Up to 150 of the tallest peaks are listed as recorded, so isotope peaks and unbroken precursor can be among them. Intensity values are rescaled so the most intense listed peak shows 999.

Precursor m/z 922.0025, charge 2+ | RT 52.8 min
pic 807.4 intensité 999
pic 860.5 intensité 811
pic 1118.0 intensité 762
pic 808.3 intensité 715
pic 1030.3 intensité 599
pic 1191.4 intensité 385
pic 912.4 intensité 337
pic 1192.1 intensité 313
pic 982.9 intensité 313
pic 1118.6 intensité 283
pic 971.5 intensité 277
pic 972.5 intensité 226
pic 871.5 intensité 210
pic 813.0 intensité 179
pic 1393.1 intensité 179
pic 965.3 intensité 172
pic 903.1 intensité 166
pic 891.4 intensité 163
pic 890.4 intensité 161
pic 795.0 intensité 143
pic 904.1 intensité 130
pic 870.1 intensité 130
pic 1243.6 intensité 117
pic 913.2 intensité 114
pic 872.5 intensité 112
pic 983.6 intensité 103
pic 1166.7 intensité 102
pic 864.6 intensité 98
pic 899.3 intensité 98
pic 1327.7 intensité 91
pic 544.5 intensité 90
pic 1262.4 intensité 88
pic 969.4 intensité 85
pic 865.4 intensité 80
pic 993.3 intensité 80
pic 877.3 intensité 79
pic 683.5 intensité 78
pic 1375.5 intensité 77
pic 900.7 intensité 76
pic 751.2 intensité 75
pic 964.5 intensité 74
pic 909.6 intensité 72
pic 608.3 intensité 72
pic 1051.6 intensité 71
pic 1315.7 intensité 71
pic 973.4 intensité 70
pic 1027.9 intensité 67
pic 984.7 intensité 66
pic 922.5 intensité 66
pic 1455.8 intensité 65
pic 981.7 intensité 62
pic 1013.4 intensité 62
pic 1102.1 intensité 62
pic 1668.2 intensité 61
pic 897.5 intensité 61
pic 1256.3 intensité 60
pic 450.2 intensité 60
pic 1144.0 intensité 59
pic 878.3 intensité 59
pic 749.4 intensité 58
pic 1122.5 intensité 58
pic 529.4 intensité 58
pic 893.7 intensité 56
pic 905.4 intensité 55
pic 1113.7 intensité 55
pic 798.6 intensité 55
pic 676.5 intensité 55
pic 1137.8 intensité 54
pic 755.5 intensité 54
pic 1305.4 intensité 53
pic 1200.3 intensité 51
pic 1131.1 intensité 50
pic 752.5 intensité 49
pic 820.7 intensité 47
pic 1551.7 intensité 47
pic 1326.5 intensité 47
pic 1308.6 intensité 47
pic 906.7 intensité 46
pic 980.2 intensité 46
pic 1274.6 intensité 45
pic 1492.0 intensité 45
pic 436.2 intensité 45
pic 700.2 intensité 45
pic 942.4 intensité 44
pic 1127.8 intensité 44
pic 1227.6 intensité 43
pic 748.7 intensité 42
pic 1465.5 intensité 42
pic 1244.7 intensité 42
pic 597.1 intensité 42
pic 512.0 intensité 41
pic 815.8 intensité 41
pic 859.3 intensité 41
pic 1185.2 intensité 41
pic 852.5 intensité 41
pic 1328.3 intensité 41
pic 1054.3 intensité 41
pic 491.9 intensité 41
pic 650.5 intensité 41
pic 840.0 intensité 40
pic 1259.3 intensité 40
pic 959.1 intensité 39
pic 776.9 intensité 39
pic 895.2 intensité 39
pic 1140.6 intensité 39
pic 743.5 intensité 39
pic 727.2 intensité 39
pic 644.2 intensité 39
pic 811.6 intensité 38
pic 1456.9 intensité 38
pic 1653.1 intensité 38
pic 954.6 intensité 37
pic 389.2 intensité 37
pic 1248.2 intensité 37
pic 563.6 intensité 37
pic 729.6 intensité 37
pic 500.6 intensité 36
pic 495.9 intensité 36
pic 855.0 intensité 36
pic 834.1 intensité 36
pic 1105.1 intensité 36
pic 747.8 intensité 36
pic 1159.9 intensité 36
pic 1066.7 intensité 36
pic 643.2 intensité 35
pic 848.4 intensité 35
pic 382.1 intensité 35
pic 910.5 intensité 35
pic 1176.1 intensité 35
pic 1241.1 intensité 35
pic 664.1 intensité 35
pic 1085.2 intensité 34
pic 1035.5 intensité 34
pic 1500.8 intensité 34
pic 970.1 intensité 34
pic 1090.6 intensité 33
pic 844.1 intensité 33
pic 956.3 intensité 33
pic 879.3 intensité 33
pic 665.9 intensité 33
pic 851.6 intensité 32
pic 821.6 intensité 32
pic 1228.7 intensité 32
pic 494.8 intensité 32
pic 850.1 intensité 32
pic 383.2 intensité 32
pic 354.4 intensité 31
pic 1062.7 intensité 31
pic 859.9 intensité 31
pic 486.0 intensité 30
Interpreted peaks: 643.2: b6, 795.0: b8-H2O, 813.0: b8, 860.5: y8, 865.4: y17²⁺, 870.1: b9, 965.3: b10-H2O, 1030.3: y10, 1262.4: b13-H2O, 1375.5: b14-H2O
Peptide call: LVDSLDGLGLPSLIGMDK - very strong, 99%
Elemental formula: C81H139N19O27S | Calculated monoisotopic mass: 1841.9809 Da | Precursor error: +5.2 ppm | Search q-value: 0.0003 | Protein: UTP--glucose-1-phosphate uridylyltransferase (Amuc_1741, B2UMK3) | Protein's organism: Akkermansia muciniphila | Stretches of unproven order: V2-D6, G7-L8, P11-K18

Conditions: Taxon: Akkermansia muciniphila ATCC BAA-835. The study asks whether Akkermansia muciniphila can grow on human milk and degrade human milk oligosaccharides using its mucin-degrading enzymes. Label-free proteomics compared cells grown in basal medium with purified mucin (15 h) against cells grown with 10% human milk (48 h), with 4 biological replicates each and each gel lane cut into three slices. The sample: strain: Muc T (ATCC BAA-835); material: cells; genotype: wild type; medium: basal medium with 0.5% purified mucin; time: 15 h. The sample was digested using trypsin. Spectra from LTQ Orbitrap, fragmentation method CID. Fragment tolerance: 0.5 m/z.